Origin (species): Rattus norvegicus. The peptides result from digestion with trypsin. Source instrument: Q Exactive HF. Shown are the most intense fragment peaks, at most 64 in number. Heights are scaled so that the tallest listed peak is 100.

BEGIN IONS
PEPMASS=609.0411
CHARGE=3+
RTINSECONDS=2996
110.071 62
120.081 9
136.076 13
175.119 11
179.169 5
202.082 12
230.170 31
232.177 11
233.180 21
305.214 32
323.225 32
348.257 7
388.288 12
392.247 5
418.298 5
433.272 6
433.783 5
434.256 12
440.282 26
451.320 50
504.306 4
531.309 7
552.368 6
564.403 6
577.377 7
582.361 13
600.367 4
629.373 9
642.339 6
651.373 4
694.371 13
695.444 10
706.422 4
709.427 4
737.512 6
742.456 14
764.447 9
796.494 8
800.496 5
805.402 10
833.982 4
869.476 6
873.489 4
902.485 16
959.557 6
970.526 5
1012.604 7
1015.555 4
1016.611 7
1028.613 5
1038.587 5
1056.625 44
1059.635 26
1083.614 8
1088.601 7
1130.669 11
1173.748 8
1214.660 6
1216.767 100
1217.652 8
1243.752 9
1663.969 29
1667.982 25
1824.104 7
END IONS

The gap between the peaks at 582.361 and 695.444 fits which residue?
For a gap of 113.083, the match is leucine or isoleucine (L/I), with residue mass 113.084.

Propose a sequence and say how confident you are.
[+304.2071]-K[+304.2071]EYTLMK[+304.2071]
Reliability: near certain, 99%
Next best: nothing close

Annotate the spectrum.
imm. Y 136.08
whole tag 305.21
b2^2 433.78
y1 451.32
y2 582.36
y3 695.44
b1 737.51
y4 796.49
y5 959.56
b3-NH3 1012.60
y6 1088.60
b4 1130.67
b5 1243.75

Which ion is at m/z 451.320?
m/z 451.320 corresponds to y1, i.e. the last residue (K), charge 1+.

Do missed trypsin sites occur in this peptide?
1 missed, following K1.

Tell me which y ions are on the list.
y1, y2, y3, y4, y5 and y6.

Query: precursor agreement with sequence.
The m/z calculates to 609.0406, so the error is +0.8 ppm.